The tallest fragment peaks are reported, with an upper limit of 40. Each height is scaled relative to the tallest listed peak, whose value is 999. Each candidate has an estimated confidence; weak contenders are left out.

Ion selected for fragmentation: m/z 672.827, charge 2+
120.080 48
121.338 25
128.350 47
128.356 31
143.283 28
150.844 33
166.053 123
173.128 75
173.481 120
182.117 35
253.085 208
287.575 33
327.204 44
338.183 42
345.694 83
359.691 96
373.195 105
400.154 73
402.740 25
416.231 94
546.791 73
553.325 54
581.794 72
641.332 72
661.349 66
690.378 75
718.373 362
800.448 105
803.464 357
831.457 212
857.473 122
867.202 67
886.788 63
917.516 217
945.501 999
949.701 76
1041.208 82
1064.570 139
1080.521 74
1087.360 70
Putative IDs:
1) SLHRSHLNFSM(ox) | almost certain
Mods: oxidation on M11
Elemental formula: C57H89N19O17S
Matched intensity: 62%
Cleavages seen: 6 of 10
Protein match: Nuclear pore complex protein Nup153 (NUP153, P49790)
Location: 130-140
Measured neutral mass: 1343.639 Da
Residues whose order the peaks leave open: S1-H3, R4-H6
Ions assigned: y1 +M(ox) at 166.05, y2 +S at 253.09, y3 +F at 400.15, b3 +SLH at 338.18, b6 +RSH at 718.37, b6(2+) at 359.69, b7 +L at 831.46, b7(2+) at 416.23, b8 +N at 945.50, b9(2+) +F at 546.79, b10-17(2+) at 581.79, a2 at 173.13, a6 at 690.38, a7 at 803.46, immonium F at 120.08

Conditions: The biological material was derived from Homo sapiens. Experimental condition: run type: fraction series; strain: SK-N-MC expressing HLA-A*02:01; material: cells; health: Ewing sarcoma; treatment: untreated; extract: HLA class I peptides (bb7.2 immunoprecipitation); fraction: 9. Enzyme: none (no digestion step). Which instrument? Orbitrap Fusion.